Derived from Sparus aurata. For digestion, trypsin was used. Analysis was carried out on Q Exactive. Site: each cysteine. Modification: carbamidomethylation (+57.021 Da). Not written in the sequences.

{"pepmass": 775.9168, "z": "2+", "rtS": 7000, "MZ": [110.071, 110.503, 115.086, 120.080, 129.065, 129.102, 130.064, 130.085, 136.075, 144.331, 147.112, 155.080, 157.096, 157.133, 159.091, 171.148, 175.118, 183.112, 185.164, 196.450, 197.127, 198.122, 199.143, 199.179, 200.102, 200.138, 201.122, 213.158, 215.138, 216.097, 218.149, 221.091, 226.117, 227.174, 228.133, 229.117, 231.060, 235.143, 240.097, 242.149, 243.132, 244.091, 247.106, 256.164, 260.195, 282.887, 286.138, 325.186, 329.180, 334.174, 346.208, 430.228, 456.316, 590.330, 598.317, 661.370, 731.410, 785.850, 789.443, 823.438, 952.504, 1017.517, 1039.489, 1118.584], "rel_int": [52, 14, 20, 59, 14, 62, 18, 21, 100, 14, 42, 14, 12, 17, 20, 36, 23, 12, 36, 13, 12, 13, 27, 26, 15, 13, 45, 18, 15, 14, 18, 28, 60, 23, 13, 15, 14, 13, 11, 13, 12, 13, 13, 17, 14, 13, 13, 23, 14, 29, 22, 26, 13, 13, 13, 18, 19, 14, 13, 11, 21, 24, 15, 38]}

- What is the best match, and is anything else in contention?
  {"YGLVTNEIAMIQAK": 0.99}

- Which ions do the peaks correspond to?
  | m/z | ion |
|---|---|
| 136.075 | immonium Y |
| 129.102 | y1-H2O |
| 201.122 | y2-NH3 |
| 147.112 | y1 |
| 1118.584 | y10 |
| 334.174 | b3 |
| 221.091 | b2 |
| 346.208 | y3 |
| 130.085 | y1-NH3 |
| 218.149 | y2 |
| 661.370 | y6 |
| 329.180 | y3-NH3 |
| 200.138 | y2-H2O |
| 590.330 | y5 |

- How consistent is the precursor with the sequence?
  Calculated m/z 775.9160 implies an error of +1.1 ppm.